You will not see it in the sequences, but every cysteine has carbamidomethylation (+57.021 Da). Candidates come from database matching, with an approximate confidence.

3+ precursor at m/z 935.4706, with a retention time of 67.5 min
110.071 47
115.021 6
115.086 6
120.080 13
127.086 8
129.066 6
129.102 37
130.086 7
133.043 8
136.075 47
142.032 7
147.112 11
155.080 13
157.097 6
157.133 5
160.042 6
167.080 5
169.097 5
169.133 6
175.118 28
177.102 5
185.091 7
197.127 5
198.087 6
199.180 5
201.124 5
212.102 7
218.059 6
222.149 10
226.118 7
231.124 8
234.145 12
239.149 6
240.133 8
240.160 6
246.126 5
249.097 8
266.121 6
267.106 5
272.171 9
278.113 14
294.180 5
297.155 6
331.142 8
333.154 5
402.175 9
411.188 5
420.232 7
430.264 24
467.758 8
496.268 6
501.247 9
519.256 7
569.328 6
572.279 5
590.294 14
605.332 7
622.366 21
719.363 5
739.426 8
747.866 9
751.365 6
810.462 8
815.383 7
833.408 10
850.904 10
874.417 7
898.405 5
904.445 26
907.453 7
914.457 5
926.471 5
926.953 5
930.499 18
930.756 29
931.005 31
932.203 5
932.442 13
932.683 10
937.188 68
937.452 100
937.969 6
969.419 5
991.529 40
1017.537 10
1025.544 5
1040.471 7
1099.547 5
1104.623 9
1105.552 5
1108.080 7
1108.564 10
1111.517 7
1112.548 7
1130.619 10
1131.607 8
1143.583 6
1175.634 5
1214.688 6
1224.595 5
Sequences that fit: {"GFQSVAPSGGAGASGGAGAAAALGPGGTPGPPVR": 0.90}
Modifications: none
Chemical formula: C120H190N38O40
Calculated mass: 2803.4002 Da
Share of listed intensity explained: 17%
Protein match: SWI/SNF-related matrix-associated actin-dependent regulator of chromatin subfamily D member 1 (SMARCD1, Q96GM5)
Residues: 6-39
Specificity: one end was not made by the enzyme
Residues whose order the peaks leave open: G1-Q3, S4-V5, P7-A22, P25-T28, P29-V33
Interpreted peaks: 175.118 [y(1)], 622.366 [y(6)], 467.758 [y(10)^2+], 991.529 [y(11)], 496.268 [y(11)^2+], 1104.623 [y(12)], 1143.583 [y(29)^2+], 333.154 [b(3)], 519.256 [b(5)], 590.294 [b(6)], 605.332 [y(6)-17], 1099.547 [y(28)-17^2+], 402.175 [b(4)-18], 501.247 [b(5)-18], 572.279 [b(6)-18], 177.102 [a(2)], 120.080 [immonium F]

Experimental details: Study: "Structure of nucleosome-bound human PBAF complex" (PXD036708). Material from Homo sapiens was analysed. Sample conditions: strain: Expi293F; material: purified recombinant PBAF complex bound to acetylated nucleosome; treatment: DSS cross-linking with ADP-BeF3. Digest: trypsin. The peptide ions were fragmented by HCD; the mass spectrometer was Q Exactive.